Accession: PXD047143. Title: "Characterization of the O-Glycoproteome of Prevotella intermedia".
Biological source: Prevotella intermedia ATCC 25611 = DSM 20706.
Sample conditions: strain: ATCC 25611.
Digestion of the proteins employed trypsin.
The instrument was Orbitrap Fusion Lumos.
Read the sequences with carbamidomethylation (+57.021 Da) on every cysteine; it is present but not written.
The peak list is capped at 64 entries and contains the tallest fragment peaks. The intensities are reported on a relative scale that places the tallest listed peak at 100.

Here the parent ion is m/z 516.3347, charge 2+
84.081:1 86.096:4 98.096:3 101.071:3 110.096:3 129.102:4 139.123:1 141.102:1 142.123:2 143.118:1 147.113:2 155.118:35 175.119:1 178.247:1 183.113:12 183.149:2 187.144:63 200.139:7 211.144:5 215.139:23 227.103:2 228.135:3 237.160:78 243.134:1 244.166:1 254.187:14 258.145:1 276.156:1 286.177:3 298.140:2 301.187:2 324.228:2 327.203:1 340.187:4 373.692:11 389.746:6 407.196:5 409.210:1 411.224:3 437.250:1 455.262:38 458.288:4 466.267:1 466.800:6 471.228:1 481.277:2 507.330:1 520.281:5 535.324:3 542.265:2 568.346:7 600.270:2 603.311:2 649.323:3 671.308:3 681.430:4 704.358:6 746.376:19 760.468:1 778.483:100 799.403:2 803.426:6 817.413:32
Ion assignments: nothing assigned
Best candidate: no confident match